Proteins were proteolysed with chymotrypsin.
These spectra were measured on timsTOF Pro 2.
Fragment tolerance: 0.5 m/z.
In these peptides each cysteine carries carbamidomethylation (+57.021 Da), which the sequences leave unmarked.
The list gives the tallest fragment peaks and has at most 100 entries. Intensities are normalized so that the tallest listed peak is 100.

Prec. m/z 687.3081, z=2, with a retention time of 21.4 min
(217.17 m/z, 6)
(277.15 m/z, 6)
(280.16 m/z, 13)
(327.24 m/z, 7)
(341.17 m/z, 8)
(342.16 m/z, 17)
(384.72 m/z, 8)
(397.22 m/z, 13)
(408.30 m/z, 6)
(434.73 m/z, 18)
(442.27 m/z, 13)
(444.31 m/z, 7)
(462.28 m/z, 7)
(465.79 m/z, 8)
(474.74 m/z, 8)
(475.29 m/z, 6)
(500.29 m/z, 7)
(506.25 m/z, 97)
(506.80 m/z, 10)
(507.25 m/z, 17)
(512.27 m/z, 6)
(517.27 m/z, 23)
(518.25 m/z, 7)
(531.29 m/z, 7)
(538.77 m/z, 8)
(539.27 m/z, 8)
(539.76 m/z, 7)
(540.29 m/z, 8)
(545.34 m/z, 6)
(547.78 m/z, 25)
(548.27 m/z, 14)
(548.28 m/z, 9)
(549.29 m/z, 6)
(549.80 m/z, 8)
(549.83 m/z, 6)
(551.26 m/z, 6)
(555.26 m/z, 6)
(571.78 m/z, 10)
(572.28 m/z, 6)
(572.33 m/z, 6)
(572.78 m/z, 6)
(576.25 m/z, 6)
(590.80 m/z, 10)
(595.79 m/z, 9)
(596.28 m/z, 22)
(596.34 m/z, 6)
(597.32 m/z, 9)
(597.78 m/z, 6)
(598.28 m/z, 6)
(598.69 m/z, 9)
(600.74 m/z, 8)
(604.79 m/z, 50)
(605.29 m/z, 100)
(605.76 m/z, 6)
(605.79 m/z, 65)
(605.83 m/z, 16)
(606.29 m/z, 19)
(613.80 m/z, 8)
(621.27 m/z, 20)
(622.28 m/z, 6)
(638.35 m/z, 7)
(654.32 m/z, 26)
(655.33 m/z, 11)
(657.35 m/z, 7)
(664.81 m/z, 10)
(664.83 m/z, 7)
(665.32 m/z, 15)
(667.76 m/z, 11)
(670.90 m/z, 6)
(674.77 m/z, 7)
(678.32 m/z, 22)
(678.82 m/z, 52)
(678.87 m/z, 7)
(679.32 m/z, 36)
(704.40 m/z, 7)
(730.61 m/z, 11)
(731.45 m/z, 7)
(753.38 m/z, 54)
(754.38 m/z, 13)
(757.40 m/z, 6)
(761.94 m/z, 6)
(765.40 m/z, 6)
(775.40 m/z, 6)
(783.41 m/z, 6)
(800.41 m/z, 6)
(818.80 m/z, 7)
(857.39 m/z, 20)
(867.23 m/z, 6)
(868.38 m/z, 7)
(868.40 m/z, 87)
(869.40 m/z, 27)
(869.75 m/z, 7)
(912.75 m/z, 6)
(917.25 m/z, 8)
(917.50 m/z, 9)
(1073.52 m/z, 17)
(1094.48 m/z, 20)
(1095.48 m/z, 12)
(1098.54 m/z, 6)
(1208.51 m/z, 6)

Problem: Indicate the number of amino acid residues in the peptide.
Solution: Number of residues: 11.

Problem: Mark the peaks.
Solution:
280.16 y(2)
434.73 b(7)(2+)
500.29 b(4)-NH3
506.25 y(4)
517.27 b(4)
518.25 b(4) isotope
547.78 b(9)(2+)
549.80 y(9)(2+)
604.79 b(10)(2+)
621.27 y(5)
622.28 y(5) isotope
654.32 b(5)
655.33 b(5) isotope
678.32 precursor-H2O(2+)
753.38 b(6)
754.38 b(6) isotope
857.39 y(7)
868.40 b(7)
869.40 b(7) isotope
1094.48 b(9)
1095.48 b(9) isotope
1098.54 y(9)
1208.51 b(10)

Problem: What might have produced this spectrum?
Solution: CDKLHVDPENF
Probability: 0.99

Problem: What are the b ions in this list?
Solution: b4, b5, b6, b7, b9 and b10.